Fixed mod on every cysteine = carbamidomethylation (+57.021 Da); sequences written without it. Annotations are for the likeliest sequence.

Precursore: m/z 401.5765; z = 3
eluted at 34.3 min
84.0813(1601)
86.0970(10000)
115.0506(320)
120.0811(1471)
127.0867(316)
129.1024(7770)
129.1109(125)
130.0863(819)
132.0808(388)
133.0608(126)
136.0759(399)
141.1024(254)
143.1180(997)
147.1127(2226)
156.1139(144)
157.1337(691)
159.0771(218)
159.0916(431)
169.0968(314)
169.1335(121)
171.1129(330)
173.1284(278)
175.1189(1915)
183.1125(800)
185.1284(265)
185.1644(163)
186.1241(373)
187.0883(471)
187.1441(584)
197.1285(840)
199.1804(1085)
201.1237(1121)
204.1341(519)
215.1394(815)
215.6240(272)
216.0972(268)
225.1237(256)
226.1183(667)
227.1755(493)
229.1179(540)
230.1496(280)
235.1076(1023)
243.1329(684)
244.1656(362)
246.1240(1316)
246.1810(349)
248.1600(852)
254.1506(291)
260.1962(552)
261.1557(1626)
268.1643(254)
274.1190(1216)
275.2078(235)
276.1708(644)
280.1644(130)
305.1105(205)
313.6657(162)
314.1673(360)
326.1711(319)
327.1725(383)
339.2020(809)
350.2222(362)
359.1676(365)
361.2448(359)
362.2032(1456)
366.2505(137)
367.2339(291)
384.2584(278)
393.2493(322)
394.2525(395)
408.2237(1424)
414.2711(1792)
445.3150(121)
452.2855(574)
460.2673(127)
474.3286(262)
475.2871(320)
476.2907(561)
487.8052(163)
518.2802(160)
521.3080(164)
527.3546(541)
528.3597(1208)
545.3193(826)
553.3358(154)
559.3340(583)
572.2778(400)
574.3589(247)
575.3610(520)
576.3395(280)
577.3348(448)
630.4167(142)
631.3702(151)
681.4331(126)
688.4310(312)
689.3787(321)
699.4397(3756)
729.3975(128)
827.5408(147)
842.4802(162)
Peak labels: y1 +K at 147.1127; y2 +T at 248.1600; y3 +I at 361.2448; y4 +I at 474.3286; y6 +PQ at 699.4397; y6²⁺ at 350.2222; y7 +K at 827.5408; y7²⁺ at 414.2711; y8²⁺ +F at 487.8052; y9²⁺ +D at 545.3193; b2 +LD at 229.1179; b6 at 729.3975; b7 +I at 842.4802; y1-H2O at 129.1024; y1-NH3 at 130.0863; y2-H2O at 230.1496; y6-H2O at 681.4331; a2 at 201.1237; int. PQI at 339.2020; int. PQII at 452.2855; int. PQIIT at 553.3358; immonium K-NH3 at 84.0813; immonium L/I at 86.0970; immonium F at 120.0811
Assignment: LDFKPQIITK
Conf.: near certain, 99%
Elemental formula: C57H95N13O15
Precursor mass error: +0.5 ppm
Intensity explained: 50%
Cleavages seen: 8 of 9
Source protein: Beta-ureidopropionase (PSYICH_LOCUS9571, A0A9P0GEC2)
Residues: 375-384
Protein's organism: Psylliodes chrysocephalus

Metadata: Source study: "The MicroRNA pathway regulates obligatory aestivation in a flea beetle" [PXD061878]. The sample analysed here came from Psylliodes chrysocephalus. Sample conditions: material: whole body, adult females (pool of 4). Cleaved with trypsin. Acquisition details: instrument Q Exactive, fragmentation HCD.